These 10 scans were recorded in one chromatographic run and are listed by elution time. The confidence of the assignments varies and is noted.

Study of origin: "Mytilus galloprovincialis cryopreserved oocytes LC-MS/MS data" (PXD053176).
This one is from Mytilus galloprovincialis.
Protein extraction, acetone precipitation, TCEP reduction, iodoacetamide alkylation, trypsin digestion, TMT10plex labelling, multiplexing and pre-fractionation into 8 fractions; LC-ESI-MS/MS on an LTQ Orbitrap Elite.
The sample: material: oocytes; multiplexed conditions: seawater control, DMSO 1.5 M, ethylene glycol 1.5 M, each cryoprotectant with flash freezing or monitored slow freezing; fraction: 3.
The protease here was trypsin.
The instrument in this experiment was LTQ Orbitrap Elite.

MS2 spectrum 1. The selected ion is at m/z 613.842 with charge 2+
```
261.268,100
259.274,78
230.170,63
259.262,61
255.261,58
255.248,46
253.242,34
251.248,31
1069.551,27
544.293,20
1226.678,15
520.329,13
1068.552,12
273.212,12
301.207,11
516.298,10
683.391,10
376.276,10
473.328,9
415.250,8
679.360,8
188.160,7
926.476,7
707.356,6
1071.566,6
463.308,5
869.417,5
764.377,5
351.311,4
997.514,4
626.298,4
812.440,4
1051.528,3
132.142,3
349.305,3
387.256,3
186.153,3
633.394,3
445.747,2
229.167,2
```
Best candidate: [TMT6plex]-ANEYGSK[TMT6plex]
Certainty: 99%
Assigned peaks:
```
261.268,100 [unknown]
259.274,78 [unknown]
230.170,63 [intact tag]
259.262,61 [unknown]
255.261,58 [unknown]
255.248,46 [unknown]
253.242,34 [unknown]
251.248,31 [unknown]
1069.551,27 [unknown]
544.293,20 [b3+]
1226.678,15 [precursor+]
520.329,13 [y3+]
1068.552,12 [unknown]
273.212,12 [a1+]
301.207,11 [b1+]
516.298,10 [a3+]
683.391,10 [y4+]
376.276,10 [y1+]
473.328,9 [unknown]
415.250,8 [b2+]
679.360,8 [a4+]
188.160,7 [unknown]
926.476,7 [y6+]
707.356,6 [b4+]
1071.566,6 [unknown]
463.308,5 [y2+]
869.417,5 [unknown]
764.377,5 [b5+]
351.311,4 [unknown]
997.514,4 [unknown]
626.298,4 [unknown]
812.440,4 [y5+]
1051.528,3 [unknown]
132.142,3 [unknown]
349.305,3 [unknown]
387.256,3 [a2+]
186.153,3 [unknown]
633.394,3 [unknown]
445.747,2 [unknown]
229.167,2 [unknown]
```

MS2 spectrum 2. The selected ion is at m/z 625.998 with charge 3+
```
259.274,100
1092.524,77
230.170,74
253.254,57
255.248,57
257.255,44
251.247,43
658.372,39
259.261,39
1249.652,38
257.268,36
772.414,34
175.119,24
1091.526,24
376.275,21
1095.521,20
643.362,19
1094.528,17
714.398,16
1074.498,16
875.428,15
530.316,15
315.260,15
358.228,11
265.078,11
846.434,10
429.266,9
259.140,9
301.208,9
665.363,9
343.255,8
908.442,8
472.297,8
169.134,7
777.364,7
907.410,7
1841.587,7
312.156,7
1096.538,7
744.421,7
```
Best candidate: [TMT6plex]-QATQNPVDQSSDK[TMT6plex]
Certainty: 90%
Assigned peaks:
```
259.274,100 [unknown]
1092.524,77 [unknown]
230.170,74 [intact tag]
253.254,57 [unknown]
255.248,57 [unknown]
257.255,44 [unknown]
251.247,43 [unknown]
658.372,39 [b4+]
259.261,39 [unknown]
1249.652,38 [unknown]
257.268,36 [unknown]
772.414,34 [b5+]
175.119,24 [unknown]
1091.526,24 [unknown]
376.275,21 [y1+]
1095.521,20 [unknown]
643.362,19 [unknown]
1094.528,17 [unknown]
714.398,16 [unknown]
1074.498,16 [unknown]
875.428,15 [unknown]
530.316,15 [b3+]
315.260,15 [unknown]
358.228,11 [b1+]
265.078,11 [unknown]
846.434,10 [unknown]
429.266,9 [b2+]
259.140,9 [unknown]
301.208,9 [unknown]
665.363,9 [y4+]
343.255,8 [unknown]
908.442,8 [unknown]
472.297,8 [unknown]
169.134,7 [unknown]
777.364,7 [unknown]
907.410,7 [unknown]
1841.587,7 [unknown]
312.156,7 [unknown]
1096.538,7 [unknown]
744.421,7 [a5+]
```

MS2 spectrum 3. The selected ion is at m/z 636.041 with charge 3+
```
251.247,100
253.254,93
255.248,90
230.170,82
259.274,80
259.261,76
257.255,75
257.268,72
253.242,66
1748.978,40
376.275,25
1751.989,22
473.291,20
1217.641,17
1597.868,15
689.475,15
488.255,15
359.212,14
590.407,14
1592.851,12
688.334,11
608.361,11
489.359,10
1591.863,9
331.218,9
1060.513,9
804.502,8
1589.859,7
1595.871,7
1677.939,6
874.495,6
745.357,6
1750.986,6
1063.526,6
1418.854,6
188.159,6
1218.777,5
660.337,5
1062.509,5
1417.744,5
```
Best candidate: [TMT6plex]-EEAEGK[TMT6plex]DVTLK[TMT6plex]
Certainty: 90%
Assigned peaks:
```
251.247,100 [unknown]
253.254,93 [unknown]
255.248,90 [unknown]
230.170,82 [intact tag]
259.274,80 [unknown]
259.261,76 [unknown]
257.255,75 [unknown]
257.268,72 [unknown]
253.242,66 [unknown]
1748.978,40 [unknown]
376.275,25 [y1+]
1751.989,22 [unknown]
473.291,20 [unknown]
1217.641,17 [b7+]
1597.868,15 [unknown]
689.475,15 [y4+]
488.255,15 [b2+]
359.212,14 [b1+]
590.407,14 [y3+]
1592.851,12 [unknown]
688.334,11 [b4+]
608.361,11 [unknown]
489.359,10 [y2+]
1591.863,9 [unknown]
331.218,9 [a1+]
1060.513,9 [unknown]
804.502,8 [y5+]
1589.859,7 [unknown]
1595.871,7 [unknown]
1677.939,6 [unknown]
874.495,6 [unknown]
745.357,6 [b5+]
1750.986,6 [unknown]
1063.526,6 [unknown]
1418.854,6 [y9+]
188.159,6 [unknown]
1218.777,5 [y7+]
660.337,5 [a4+]
1062.509,5 [unknown]
1417.744,5 [b9+]
```

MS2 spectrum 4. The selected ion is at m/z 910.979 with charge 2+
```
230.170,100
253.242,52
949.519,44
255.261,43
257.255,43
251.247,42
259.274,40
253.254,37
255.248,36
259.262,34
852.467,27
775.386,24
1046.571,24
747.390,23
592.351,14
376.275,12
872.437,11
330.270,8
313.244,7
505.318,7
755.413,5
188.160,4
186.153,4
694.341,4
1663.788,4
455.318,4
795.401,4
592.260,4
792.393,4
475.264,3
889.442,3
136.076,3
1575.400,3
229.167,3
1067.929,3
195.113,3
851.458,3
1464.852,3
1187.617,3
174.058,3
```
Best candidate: [Acetyl]-MEDK[TMT6plex]PPPYSEK[TMT6plex]
Certainty: 99%
Assigned peaks:
```
230.170,100 [intact tag]
253.242,52 [unknown]
949.519,44 [y6+]
255.261,43 [unknown]
257.255,43 [unknown]
251.247,42 [unknown]
259.274,40 [unknown]
253.254,37 [unknown]
255.248,36 [unknown]
259.262,34 [unknown]
852.467,27 [y5+]
775.386,24 [b4+]
1046.571,24 [y7+]
747.390,23 [a4+]
592.351,14 [y3+]
376.275,12 [y1+]
872.437,11 [b5+]
330.270,8 [unknown]
313.244,7 [unknown]
505.318,7 [y2+]
755.413,5 [y4+]
188.160,4 [unknown]
186.153,4 [unknown]
694.341,4 [unknown]
1663.788,4 [unknown]
455.318,4 [unknown]
795.401,4 [unknown]
592.260,4 [unknown]
792.393,4 [unknown]
475.264,3 [y6++]
889.442,3 [unknown]
136.076,3 [Imm-Y]
1575.400,3 [unknown]
229.167,3 [unknown]
1067.929,3 [unknown]
195.113,3 [unknown]
851.458,3 [unknown]
1464.852,3 [unknown]
1187.617,3 [unknown]
174.058,3 [b1+]
```

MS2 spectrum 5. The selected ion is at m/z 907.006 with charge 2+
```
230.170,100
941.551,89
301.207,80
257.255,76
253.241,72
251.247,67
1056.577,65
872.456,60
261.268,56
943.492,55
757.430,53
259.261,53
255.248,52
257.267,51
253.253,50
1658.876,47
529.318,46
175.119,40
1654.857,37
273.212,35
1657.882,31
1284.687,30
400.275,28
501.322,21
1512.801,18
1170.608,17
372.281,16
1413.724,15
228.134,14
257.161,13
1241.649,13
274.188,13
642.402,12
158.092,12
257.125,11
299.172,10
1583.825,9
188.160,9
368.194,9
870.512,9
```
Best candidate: [TMT6plex]-AVELDDALGGAAVQVR
Certainty: 99%
Assigned peaks:
```
230.170,100 [intact tag]
941.551,89 [y10+]
301.207,80 [b1+]
257.255,76 [unknown]
253.241,72 [unknown]
251.247,67 [unknown]
1056.577,65 [b8+]
872.456,60 [b6+]
261.268,56 [unknown]
943.492,55 [b7+]
757.430,53 [b5+]
259.261,53 [unknown]
255.248,52 [unknown]
257.267,51 [unknown]
253.253,50 [unknown]
1658.876,47 [unknown]
529.318,46 [b3+]
175.119,40 [y1+]
1654.857,37 [unknown]
273.212,35 [a1+]
1657.882,31 [unknown]
1284.687,30 [y13+]
400.275,28 [b2+]
501.322,21 [unknown]
1512.801,18 [y15+]
1170.608,17 [unknown]
372.281,16 [a2+]
1413.724,15 [y14+]
228.134,14 [internal VQ]
257.161,13 [y2-NH3+]
1241.649,13 [b11+]
274.188,13 [y2+]
642.402,12 [b4+]
158.092,12 [y1-NH3+]
257.125,11 [internal GGAA]
299.172,10 [internal AVQ]
1583.825,9 [unknown]
188.160,9 [unknown]
368.194,9 [unknown]
870.512,9 [y9+]
```

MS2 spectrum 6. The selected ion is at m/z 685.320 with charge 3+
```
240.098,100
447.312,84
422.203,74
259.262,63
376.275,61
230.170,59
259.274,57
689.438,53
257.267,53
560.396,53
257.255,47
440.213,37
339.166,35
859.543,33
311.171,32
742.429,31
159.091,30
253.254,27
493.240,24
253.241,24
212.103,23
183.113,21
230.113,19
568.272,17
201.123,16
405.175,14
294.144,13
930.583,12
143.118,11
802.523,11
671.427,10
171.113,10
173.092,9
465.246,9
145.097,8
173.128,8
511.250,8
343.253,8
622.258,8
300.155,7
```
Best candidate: [TMT6plex]-IQGVDWPYEDTGEC[Carbamidomethyl]R
Certainty: 60%
Runners-up: something unlisted (40%)
Assigned peaks:
```
240.098,100 [unknown]
447.312,84 [unknown]
422.203,74 [unknown]
259.262,63 [unknown]
376.275,61 [unknown]
230.170,59 [intact tag]
259.274,57 [unknown]
689.438,53 [unknown]
257.267,53 [unknown]
560.396,53 [unknown]
257.255,47 [unknown]
440.213,37 [unknown]
339.166,35 [unknown]
859.543,33 [unknown]
311.171,32 [unknown]
742.429,31 [b5+]
159.091,30 [Imm-W]
253.254,27 [unknown]
493.240,24 [unknown]
253.241,24 [unknown]
212.103,23 [unknown]
183.113,21 [unknown]
230.113,19 [unknown]
568.272,17 [unknown]
201.123,16 [unknown]
405.175,14 [unknown]
294.144,13 [unknown]
930.583,12 [unknown]
143.118,11 [unknown]
802.523,11 [unknown]
671.427,10 [unknown]
171.113,10 [unknown]
173.092,9 [unknown]
465.246,9 [unknown]
145.097,8 [unknown]
173.128,8 [unknown]
511.250,8 [unknown]
343.253,8 [b1+]
622.258,8 [y5+]
300.155,7 [unknown]
```

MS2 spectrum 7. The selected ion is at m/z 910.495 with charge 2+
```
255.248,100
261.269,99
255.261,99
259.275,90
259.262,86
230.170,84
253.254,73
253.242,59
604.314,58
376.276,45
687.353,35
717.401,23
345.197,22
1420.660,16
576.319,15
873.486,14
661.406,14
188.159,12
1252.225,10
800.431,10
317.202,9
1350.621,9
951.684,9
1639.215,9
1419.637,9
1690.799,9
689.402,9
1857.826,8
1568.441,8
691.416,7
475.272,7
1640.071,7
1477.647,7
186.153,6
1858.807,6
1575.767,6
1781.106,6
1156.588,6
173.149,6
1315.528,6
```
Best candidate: [TMT6plex]-DVAGDIFPDGEVK[TMT6plex]
Certainty: 90%
Assigned peaks:
```
255.248,100 [unknown]
261.269,99 [unknown]
255.261,99 [unknown]
259.275,90 [unknown]
259.262,86 [unknown]
230.170,84 [intact tag]
253.254,73 [unknown]
253.242,59 [unknown]
604.314,58 [unknown]
376.276,45 [y1+]
687.353,35 [b5+]
717.401,23 [unknown]
345.197,22 [b1+]
1420.660,16 [unknown]
576.319,15 [unknown]
873.486,14 [y6+]
661.406,14 [y4+]
188.159,12 [unknown]
1252.225,10 [unknown]
800.431,10 [b6+]
317.202,9 [a1+]
1350.621,9 [unknown]
951.684,9 [unknown]
1639.215,9 [unknown]
1419.637,9 [unknown]
1690.799,9 [unknown]
689.402,9 [unknown]
1857.826,8 [unknown]
1568.441,8 [unknown]
691.416,7 [unknown]
475.272,7 [unknown]
1640.071,7 [unknown]
1477.647,7 [unknown]
186.153,6 [unknown]
1858.807,6 [unknown]
1575.767,6 [unknown]
1781.106,6 [unknown]
1156.588,6 [unknown]
173.149,6 [unknown]
1315.528,6 [unknown]
```

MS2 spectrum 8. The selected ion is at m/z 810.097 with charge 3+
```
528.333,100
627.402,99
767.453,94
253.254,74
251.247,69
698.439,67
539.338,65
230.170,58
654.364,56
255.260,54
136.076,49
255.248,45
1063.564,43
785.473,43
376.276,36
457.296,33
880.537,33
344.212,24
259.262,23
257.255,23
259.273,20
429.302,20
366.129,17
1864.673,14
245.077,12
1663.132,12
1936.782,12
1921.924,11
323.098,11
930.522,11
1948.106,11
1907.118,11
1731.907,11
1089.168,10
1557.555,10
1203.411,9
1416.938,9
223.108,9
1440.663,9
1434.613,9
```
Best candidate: [TMT6plex]-NIAVASYDENNQILDYK[TMT6plex]
Certainty: 99%
Assigned peaks:
```
528.333,100 [b3+]
627.402,99 [b4+]
767.453,94 [y4+]
253.254,74 [unknown]
251.247,69 [unknown]
698.439,67 [b5+]
539.338,65 [y2+]
230.170,58 [intact tag]
654.364,56 [y3+]
255.260,54 [unknown]
136.076,49 [Imm-Y]
255.248,45 [unknown]
1063.564,43 [b8+]
785.473,43 [b6+]
376.276,36 [y1+]
457.296,33 [b2+]
880.537,33 [y5+]
344.212,24 [b1+]
259.262,23 [unknown]
257.255,23 [unknown]
259.273,20 [unknown]
429.302,20 [a2+]
366.129,17 [internal SYD]
1864.673,14 [unknown]
245.077,12 [internal DE]
1663.132,12 [unknown]
1936.782,12 [unknown]
1921.924,11 [unknown]
323.098,11 [unknown]
930.522,11 [b7-H2O+]
1948.106,11 [unknown]
1907.118,11 [unknown]
1731.907,11 [unknown]
1089.168,10 [unknown]
1557.555,10 [unknown]
1203.411,9 [unknown]
1416.938,9 [unknown]
223.108,9 [unknown]
1440.663,9 [unknown]
1434.613,9 [unknown]
```

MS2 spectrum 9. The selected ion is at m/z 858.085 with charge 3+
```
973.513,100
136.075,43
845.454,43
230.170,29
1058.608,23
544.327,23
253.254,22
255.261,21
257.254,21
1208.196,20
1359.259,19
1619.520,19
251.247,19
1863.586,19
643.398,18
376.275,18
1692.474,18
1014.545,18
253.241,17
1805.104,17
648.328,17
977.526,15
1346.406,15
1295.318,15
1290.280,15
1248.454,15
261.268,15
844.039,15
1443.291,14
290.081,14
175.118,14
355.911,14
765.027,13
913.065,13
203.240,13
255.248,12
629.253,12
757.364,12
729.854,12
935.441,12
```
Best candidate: [TMT6plex]-NISVSDAGIYVC[Carbamidomethyl]EATDGTDTVR
Certainty: 90%
Assigned peaks:
```
973.513,100 [b8+]
136.075,43 [Imm-Y]
845.454,43 [b6+]
230.170,29 [intact tag]
1058.608,23 [unknown]
544.327,23 [b3+]
253.254,22 [unknown]
255.261,21 [unknown]
257.254,21 [unknown]
1208.196,20 [unknown]
1359.259,19 [unknown]
1619.520,19 [unknown]
251.247,19 [unknown]
1863.586,19 [unknown]
643.398,18 [b4+]
376.275,18 [unknown]
1692.474,18 [unknown]
1014.545,18 [unknown]
253.241,17 [unknown]
1805.104,17 [unknown]
648.328,17 [y6+]
977.526,15 [unknown]
1346.406,15 [unknown]
1295.318,15 [unknown]
1290.280,15 [unknown]
1248.454,15 [unknown]
261.268,15 [unknown]
844.039,15 [unknown]
1443.291,14 [unknown]
290.081,14 [unknown]
175.118,14 [y1+]
355.911,14 [unknown]
765.027,13 [unknown]
913.065,13 [unknown]
203.240,13 [unknown]
255.248,12 [unknown]
629.253,12 [unknown]
757.364,12 [unknown]
729.854,12 [unknown]
935.441,12 [y9+]
```

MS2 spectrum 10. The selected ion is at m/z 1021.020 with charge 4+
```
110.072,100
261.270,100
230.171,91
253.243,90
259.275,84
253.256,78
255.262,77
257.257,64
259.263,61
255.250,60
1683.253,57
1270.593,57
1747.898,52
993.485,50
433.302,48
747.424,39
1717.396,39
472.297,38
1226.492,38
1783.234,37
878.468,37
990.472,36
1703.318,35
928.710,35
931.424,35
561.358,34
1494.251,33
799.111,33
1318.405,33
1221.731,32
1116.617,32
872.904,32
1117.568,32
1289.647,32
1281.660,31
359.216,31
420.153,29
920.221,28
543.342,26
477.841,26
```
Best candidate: [TMT6plex]-ELATEC[Carbamidomethyl]GVELDEEK[TMT6plex]TAVIDHLNYDMADQGK[TMT6plex]
Certainty: 90%
Assigned peaks:
```
110.072,100 [Imm-H]
261.270,100 [unknown]
230.171,91 [intact tag]
253.243,90 [unknown]
259.275,84 [unknown]
253.256,78 [unknown]
255.262,77 [unknown]
257.257,64 [unknown]
259.263,61 [unknown]
255.250,60 [unknown]
1683.253,57 [unknown]
1270.593,57 [y9+]
1747.898,52 [unknown]
993.485,50 [y7+]
433.302,48 [y2+]
747.424,39 [y5+]
1717.396,39 [unknown]
472.297,38 [b2+]
1226.492,38 [unknown]
1783.234,37 [unknown]
878.468,37 [y6+]
990.472,36 [b7+]
1703.318,35 [b26++]
928.710,35 [unknown]
931.424,35 [unknown]
561.358,34 [y3+]
1494.251,33 [unknown]
799.111,33 [unknown]
1318.405,33 [unknown]
1221.731,32 [unknown]
1116.617,32 [unknown]
872.904,32 [unknown]
1117.568,32 [b16++]
1289.647,32 [unknown]
1281.660,31 [unknown]
359.216,31 [b1+]
420.153,29 [unknown]
920.221,28 [unknown]
543.342,26 [b3+]
477.841,26 [unknown]
```